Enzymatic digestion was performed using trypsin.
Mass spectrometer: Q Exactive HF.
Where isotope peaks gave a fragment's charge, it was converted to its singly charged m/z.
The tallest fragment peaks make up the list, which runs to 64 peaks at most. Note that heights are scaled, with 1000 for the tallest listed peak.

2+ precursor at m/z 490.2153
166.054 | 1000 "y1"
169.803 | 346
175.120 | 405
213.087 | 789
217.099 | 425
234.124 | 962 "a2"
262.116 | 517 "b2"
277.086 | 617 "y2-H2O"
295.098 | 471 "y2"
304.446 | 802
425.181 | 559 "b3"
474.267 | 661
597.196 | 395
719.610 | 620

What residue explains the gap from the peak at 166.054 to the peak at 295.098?
The separation is 129.044, consistent with glutamate (E) at residue mass 129.043.

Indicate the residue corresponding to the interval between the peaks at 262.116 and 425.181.
The gap amounts to 163.065; the matching residue is tyrosine (Y) at residue mass 163.063.

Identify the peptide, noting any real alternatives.
1. NFYFLEM[Oxidation]	99%

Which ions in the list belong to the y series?
y1 and y2.

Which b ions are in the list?
b2 and b3.

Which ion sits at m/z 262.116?
The annotation at m/z 262.116 is b2, which stands for the first 2 residues (NF), charge 1+.

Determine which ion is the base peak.
The peak at m/z 166.054 is y1: the last residue (M), charge 1+.